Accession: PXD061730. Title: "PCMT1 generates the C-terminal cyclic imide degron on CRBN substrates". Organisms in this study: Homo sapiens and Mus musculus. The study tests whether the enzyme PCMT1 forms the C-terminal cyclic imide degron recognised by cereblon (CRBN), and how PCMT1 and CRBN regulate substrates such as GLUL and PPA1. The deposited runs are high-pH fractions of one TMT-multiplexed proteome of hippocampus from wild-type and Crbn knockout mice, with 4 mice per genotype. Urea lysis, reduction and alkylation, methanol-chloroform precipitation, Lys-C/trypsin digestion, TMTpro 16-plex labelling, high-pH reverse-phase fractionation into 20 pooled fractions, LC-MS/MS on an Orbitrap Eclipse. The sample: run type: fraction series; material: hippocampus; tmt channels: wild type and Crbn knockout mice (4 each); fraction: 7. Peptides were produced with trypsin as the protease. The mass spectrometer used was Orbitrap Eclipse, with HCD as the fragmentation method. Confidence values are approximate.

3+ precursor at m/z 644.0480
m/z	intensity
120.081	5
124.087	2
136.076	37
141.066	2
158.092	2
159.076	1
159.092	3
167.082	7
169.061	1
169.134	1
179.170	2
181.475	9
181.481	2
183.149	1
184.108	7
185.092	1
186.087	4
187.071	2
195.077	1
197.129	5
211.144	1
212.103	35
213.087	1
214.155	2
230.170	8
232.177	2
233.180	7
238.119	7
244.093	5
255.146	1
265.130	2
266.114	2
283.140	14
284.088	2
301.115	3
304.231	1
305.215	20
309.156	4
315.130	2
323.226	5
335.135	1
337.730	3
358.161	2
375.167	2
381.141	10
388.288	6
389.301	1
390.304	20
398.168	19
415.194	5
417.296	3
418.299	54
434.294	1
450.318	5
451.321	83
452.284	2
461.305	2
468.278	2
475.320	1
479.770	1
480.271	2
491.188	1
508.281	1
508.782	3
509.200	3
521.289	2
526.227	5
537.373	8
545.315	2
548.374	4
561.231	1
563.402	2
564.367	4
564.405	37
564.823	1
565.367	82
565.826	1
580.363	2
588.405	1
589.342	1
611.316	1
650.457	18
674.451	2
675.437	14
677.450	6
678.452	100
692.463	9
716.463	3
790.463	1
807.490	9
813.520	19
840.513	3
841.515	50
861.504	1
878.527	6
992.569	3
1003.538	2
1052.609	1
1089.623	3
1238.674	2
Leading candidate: [TMTpro]-IFLYPNADQLK[TMTpro]
Assignment confidence: 99%
Modified residues: a TMTpro tag on the N-terminus and a TMTpro tag on K11; Precursor error: +0.0 ppm; Matched intensity: 80%
Assignments:
120.081: F immonium
136.076: Y immonium
158.092: int NA-CO
159.076: int AD-CO
184.108: int PN-CO
186.087: int NA
187.071: int AD
212.103: int PN
244.093: int DQ
283.140: int PNA
301.115: int NAD
305.215: whole tag
315.130: int ADQ
375.167: int YPN
390.304: a1
398.168: int PNAD
418.299: b1
434.294: y1-NH3
451.321: y1
526.227: int PNADQ
537.373: a2
545.315: y7++
564.405: y2
565.367: b2
650.457: a3
674.451: y3-H2O
675.437: y3-NH3
678.452: b3
692.463: y3
790.463: y4-NH3
807.490: y4
813.520: a4
841.515: b4
861.504: y5-NH3
878.527: y5
992.569: y6
1052.609: b6
1089.623: y7
1238.674: b8